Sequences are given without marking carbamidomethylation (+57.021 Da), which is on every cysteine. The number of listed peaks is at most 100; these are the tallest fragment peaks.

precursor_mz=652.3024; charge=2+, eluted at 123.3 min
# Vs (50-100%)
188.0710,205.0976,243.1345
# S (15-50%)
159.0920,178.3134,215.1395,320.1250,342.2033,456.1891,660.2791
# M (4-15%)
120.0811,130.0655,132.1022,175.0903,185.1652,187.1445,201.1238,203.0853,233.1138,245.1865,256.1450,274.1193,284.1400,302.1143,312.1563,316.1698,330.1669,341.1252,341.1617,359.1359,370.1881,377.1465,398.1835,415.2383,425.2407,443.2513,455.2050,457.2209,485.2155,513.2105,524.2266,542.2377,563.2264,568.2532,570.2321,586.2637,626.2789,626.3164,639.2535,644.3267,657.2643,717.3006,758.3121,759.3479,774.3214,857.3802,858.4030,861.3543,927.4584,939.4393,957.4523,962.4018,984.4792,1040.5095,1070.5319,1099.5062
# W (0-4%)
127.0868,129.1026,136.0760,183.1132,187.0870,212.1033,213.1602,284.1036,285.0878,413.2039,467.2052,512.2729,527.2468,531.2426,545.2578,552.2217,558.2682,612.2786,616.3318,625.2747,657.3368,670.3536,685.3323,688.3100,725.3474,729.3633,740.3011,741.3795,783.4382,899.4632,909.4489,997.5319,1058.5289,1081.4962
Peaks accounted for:
205.0976 y1 +W
320.1250 y2 +D
377.1465 y3 +G
563.2264 y4 +W
660.2791 y5 +P
717.3006 y6 +G
774.3214 y7 +G
861.3543 y8 +S
962.4018 y9 +T
243.1345 b2 +IE
342.2033 b3 +V
443.2513 b4 +T
644.3267 b7 +SGG
741.3795 b8 +P
927.4584 b9 +W
984.4792 b10 +G
1099.5062 b11 +D
187.0870 y1-H2O
302.1143 y2-H2O
359.1359 y3-H2O
425.2407 b4-H2O
512.2729 b5-H2O
626.3164 b7-H2O
909.4489 b9-H2O
1081.4962 b11-H2O
215.1395 a2
616.3318 a7
899.4632 a9
183.1132 int(VT-H2O)
201.1238 int(VT)
212.1033 int(GGP)
256.1450 int(PW-CO)
284.1400 int(PW)
312.1563 int(EVT-H2O)
330.1669 int(EVT)
341.1617 int(GPW)
398.1835 int(GGPW)
456.1891 int(PWGD)
159.0920 immonium W
Putative peptide: IEVTSGGPWGDW [very strong, 99%]
Modifications: none; Calculated monoisotopic mass: 1302.5881 Da; Explained intensity: 54%; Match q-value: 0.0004; From protein: Vitelline membrane outer layer protein 1 homolog (VMO1, Q7Z5L0); Location: 36-47; Protein's organism: Homo sapiens; Residues the ladder does not order: I1-E2

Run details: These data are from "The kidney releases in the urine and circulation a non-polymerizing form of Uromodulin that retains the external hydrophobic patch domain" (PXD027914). The material is from Homo sapiens. Recorded for this sample: method: Orbitrap Fusion Lumos, chymotrypsin digest, EThcD. Protease for the digest: chymotrypsin. Fragmentation method: HCD.